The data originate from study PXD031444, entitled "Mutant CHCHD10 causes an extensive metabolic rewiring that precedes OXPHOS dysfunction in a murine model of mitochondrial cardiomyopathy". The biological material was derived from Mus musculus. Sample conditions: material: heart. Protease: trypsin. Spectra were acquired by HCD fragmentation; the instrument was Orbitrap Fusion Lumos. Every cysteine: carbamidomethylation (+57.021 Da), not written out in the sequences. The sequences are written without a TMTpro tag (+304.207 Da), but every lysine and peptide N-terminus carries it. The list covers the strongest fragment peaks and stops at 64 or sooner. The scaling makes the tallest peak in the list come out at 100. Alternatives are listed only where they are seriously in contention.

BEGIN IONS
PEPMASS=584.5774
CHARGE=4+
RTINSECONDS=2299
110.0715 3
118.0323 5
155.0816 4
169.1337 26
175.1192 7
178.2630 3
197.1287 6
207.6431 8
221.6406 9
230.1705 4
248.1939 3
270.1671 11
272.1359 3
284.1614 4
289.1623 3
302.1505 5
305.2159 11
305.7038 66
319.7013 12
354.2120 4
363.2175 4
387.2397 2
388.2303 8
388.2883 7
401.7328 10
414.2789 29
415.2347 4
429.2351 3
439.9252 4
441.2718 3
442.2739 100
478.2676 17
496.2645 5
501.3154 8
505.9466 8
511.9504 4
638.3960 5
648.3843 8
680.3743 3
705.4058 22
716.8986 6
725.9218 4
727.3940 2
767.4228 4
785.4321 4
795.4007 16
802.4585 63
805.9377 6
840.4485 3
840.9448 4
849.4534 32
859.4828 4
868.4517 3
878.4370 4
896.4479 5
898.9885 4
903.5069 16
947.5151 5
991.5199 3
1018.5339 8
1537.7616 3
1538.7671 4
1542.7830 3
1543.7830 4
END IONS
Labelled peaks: imm H 110.0715; int PG 155.0816; int PV-CO 169.1337; y1 175.1192; int PV 197.1287; b1++ 221.6406; b2++ 270.1671; y2-NH3 272.1359; int PVS 284.1614; y2 289.1623; int PGF 302.1505; intact tag 305.2159; b3++ 319.7013; b4-H2O++ 354.2120; b4++ 363.2175; y3 388.2303; y7++ 401.7328; a1 414.2789; int PGFI 415.2347; b6+++ 439.9252; b1 442.2739; b7+++ 478.2676; y4 501.3154; b8+++ 511.9504; b3 638.3960; y5 648.3843; int SCK 680.3743; y6 705.4058; b7++ 716.8986; y10++ 725.9218; b8++ 767.4228; y7-NH3 785.4321; int SCKD 795.4007; y7 802.4585; y11++ 805.9377; y12-H2O++ 840.4485; y12-NH3++ 840.9448; y12++ 849.4534; y13++ 898.9885; y8 903.5069; y14++ 947.5151; int PVSCKD 991.5199; y9 1018.5339
Top hit: HPVSCKDTPGFIVNR 99%
PTMs: only the fixed ones; Elemental formula: C91[13C]14H169N25[15N]4O28S; Bond coverage: 14 of 14; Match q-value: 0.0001; Species: Mus musculus